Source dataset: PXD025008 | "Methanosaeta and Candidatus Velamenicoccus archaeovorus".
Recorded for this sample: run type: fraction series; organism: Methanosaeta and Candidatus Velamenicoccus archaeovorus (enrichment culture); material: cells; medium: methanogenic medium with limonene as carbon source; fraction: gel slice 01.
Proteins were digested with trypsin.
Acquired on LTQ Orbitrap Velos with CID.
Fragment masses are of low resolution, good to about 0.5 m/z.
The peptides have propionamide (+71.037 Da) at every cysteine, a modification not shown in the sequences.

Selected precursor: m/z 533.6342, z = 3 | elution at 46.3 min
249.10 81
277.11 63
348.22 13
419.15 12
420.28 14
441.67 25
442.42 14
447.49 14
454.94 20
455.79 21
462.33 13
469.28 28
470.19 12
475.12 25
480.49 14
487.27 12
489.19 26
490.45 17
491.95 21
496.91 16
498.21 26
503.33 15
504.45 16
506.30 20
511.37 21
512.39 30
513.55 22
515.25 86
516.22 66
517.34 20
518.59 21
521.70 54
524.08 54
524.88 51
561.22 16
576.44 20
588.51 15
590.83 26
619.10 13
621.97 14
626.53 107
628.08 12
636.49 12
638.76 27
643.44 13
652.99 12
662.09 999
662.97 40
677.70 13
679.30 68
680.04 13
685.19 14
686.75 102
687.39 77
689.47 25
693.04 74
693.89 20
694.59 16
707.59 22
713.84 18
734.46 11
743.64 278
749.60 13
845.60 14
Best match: IYAAVVHGVLSGDAVK (confident, 99%)
Chemical formula: C73H119N19O21
Calculated monoisotopic mass: 1597.8828 Da
Mass error: -1.3 ppm
Share of listed intensity explained: 55%
Backbone bonds with an ion: 8 of 15
Precursor neutral mass: 1597.881 Da
Residues whose order the peaks leave open: H7-V9, G12-K16
Assignments: 249.10: a2, 277.11: b2, 455.79: b9^2, 489.19: y5, 491.95: y10^2, 512.39: b10^2, 590.83: y12^2, 626.53: y13^2, 662.09: y14^2, 689.47: y7, 743.64: y15^2